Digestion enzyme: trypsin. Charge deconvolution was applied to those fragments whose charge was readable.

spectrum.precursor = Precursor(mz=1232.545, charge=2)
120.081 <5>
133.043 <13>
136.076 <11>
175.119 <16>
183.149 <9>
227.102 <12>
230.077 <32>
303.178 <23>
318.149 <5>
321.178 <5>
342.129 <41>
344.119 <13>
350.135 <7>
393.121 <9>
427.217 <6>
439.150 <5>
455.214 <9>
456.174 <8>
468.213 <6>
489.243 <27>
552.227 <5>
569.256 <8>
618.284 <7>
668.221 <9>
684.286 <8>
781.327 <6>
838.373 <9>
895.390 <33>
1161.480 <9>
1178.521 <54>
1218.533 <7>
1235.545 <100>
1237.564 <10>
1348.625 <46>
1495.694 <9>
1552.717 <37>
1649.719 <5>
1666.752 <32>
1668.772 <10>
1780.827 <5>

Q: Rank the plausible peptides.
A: NDNPEDINGFLGPWGGYEGEQR
ID confidence: high, 99%
Alternative assignments: -

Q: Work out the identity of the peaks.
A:
120.081  immonium F
136.076  immonium Y
175.119  y1
227.102  int PE
230.077  b2
303.178  y2
342.129  int PED
344.119  b3
350.135  int GYE
455.214  int PEDI
456.174  int DNPE
489.243  y4
569.256  int PEDIN
618.284  y5
668.221  b6-NH3
838.373  y7
895.390  y8
1178.521  y10
1235.545  y11
1348.625  y12
1495.694  y13
1552.717  y14
1649.719  y15-NH3
1666.752  y15

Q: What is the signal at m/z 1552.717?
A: Peak m/z 1552.717 -> y14: the last 14 residues (GFLGPWGGYEGEQR), charge 1+.

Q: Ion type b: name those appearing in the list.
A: b2 and b3.